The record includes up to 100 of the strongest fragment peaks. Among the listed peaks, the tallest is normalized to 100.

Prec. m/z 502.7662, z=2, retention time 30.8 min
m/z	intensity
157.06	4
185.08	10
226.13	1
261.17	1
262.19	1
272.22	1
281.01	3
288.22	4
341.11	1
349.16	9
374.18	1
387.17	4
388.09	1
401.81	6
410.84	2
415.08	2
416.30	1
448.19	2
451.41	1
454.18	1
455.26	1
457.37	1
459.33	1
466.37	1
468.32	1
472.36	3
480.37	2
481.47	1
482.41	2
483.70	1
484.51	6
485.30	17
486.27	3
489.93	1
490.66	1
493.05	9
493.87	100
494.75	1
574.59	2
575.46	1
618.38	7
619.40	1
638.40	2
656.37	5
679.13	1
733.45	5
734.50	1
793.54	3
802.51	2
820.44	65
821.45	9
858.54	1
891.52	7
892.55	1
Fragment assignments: 349.16 y3, 618.38 y6, 733.45 y7, 820.44 y8, 410.84 y8++, 891.52 y9, 185.08 b2, 387.17 b4, 656.37 b7, 401.81 y8-H2O++, 482.41 b5-H2O, 157.06 a2, 472.36 a5, 493.87 precursor-H2O++, 388.09 b4 13C, 619.40 y6 13C, 734.50 y7 13C, 821.45 y8 13C, 892.55 y9 13C
Peptide matches:
1. LASDLGVSDK (0.99)
Chemical formula: C42H73N11O17; Calculated monoisotopic mass: 1003.5186 Da; Mass error: -0.7 ppm; Bonds covered: 5 of 9; Order not fixed by the main ion series: L5-V7, S8-K10

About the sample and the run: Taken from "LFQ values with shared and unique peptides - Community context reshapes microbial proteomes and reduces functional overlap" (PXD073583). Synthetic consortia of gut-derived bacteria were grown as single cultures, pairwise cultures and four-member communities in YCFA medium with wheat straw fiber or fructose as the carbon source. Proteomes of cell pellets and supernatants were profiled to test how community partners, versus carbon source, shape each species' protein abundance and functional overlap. The sample: medium: YCFA medium. Digested with trypsin. Which fragmentation method? CID. Fragment masses are of low resolution, good to about 0.5 m/z.